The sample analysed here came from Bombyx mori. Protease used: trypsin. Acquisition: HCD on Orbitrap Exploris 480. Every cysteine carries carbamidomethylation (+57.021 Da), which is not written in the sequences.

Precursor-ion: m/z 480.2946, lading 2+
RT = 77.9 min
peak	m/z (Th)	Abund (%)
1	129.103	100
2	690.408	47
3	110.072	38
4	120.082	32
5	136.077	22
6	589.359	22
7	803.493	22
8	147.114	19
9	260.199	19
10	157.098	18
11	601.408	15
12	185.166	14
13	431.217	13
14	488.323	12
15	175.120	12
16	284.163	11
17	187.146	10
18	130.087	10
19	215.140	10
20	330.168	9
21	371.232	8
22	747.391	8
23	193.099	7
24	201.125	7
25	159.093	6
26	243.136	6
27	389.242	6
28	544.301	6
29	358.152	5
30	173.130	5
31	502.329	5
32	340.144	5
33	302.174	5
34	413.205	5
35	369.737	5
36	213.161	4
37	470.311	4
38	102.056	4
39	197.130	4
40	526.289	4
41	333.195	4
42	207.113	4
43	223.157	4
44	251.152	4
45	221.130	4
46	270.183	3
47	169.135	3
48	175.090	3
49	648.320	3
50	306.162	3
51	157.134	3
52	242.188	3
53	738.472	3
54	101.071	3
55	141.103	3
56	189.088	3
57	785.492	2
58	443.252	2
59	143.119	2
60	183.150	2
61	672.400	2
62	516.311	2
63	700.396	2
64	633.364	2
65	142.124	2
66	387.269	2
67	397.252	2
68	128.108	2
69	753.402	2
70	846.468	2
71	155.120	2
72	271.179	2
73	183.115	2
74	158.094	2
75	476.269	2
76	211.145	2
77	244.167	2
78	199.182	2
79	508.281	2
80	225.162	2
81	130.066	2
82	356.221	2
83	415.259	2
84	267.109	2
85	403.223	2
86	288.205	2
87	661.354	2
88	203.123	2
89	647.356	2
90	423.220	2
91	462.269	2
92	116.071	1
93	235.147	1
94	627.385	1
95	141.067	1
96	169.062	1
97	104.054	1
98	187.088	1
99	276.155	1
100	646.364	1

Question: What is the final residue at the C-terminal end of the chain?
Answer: K, lysine.

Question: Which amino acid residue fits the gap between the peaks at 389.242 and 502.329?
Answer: Peak-to-peak difference 113.087; matches leucine or isoleucine (L/I), residue mass 113.084.

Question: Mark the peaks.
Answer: immonium E 102.056; a2 129.103; y1-NH3 130.087; y1 147.114; b2 157.098; SL-CO internal 173.130; SL-H2O internal 183.115; VI-CO internal 185.166; IT-CO internal 187.146; TS internal 189.088; IT-H2O internal 197.130; SL internal 201.125; VI internal 213.161; IT internal 215.140; a3 242.188; LE internal 243.136; y2 260.199; b3 270.183; ITS-H2O internal 284.163; ITS internal 302.174; SLE internal 330.168; LEL internal 356.221; b4 371.232; y3 389.242; ITSL internal 415.259; TSLE internal 431.217; SLEL internal 443.252; y4 502.329; y5 589.359; y6-H2O 672.400; y6 690.408; b7 700.396; y7 803.493

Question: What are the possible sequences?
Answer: GVITSLELK
ID confidence: 99%

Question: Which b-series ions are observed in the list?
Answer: b2, b3, b4 and b7.

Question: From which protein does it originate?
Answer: Myosin heavy chain, non-muscle (A0A8R2QZ99), residues 1817 to 1825 (other genes whose proteins hold it: 2).

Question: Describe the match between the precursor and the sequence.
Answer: Taking 480.2922 as the calculated m/z, the error equals +4.9 ppm.

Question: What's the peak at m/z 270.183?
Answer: For m/z 270.183, the assignment is b3: the first 3 residues (GVI), charge 1+.